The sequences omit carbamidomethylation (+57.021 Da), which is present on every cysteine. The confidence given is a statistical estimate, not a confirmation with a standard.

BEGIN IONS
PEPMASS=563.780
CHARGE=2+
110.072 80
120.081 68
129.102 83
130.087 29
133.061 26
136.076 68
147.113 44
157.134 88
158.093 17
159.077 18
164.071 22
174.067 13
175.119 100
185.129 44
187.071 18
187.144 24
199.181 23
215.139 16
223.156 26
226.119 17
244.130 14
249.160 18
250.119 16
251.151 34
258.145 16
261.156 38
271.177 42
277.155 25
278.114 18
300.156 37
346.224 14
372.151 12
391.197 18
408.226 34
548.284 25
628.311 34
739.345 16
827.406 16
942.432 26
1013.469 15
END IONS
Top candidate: LADAQGYFNK
Estimated confidence: 0.99
Modifications: none
Explained intensity: 56%
Matched peaks:
- 147.113: y1
- 261.156: y2
- 408.226: y3
- 628.311: y5
- 827.406: y7
- 942.432: y8
- 1013.469: y9
- 185.129: b2
- 300.156: b3
- 129.102: y1-18
- 130.087: y1-17
- 244.130: y2-17
- 391.197: y3-17
- 739.345: y6-17
- 157.134: a2
- 159.077: internal AD-28
- 187.071: internal AD
- 372.151: internal DAQG
- 120.081: immonium F
- 136.076: immonium Y

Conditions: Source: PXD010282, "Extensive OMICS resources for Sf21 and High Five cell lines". The study covers Spodoptera frugiperda and Trichoplusia ni. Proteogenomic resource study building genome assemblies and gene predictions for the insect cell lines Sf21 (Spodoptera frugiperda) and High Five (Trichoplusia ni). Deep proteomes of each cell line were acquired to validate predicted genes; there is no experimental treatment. Sample conditions: strain: Sf21; material: cells; extract: tryptic peptides, high pH reversed-phase prefractionated; method: MaxQuant Andromeda peak list, HCD FTMS. Cleavage enzyme: trypsin. Fragments with a clear isotope pattern were recalculated as singly charged ions.